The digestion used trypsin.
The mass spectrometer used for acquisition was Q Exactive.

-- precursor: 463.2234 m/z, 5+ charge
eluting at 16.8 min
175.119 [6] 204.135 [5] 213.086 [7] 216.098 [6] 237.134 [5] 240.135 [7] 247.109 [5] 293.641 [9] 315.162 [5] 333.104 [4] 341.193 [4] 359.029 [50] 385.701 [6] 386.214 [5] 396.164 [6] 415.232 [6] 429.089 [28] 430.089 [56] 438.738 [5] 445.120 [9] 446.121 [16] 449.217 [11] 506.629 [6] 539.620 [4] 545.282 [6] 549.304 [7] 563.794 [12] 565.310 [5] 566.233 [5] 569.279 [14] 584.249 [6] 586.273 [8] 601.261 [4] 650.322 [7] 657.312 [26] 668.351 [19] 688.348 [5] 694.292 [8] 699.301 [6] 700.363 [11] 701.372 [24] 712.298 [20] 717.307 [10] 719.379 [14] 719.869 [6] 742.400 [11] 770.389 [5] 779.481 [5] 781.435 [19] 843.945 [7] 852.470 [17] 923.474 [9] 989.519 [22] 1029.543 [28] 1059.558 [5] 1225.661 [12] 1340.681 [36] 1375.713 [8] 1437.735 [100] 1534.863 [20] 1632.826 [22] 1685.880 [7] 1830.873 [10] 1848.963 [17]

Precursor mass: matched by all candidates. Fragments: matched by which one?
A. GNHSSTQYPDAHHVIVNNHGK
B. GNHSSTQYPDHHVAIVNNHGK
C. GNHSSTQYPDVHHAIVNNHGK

C. Matched b and y ions stand at 12 for A, 13 for B and 15 for C.

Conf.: high
Labelled peaks:
y2: 204.135
y3: 341.193
b4: 396.164
internal-PDVH: 449.217
y10²⁺: 563.794
b6-H2O: 566.233
y5: 569.279
b6: 584.249
internal-PDVHH: 586.273
internal-PDVHHA: 657.312
y6: 668.351
b7-H2O: 694.292
b7: 712.298
y13²⁺: 719.379
y7: 781.435
y8: 852.470
y9: 989.519
y11: 1225.661
y12: 1340.681
y13: 1437.735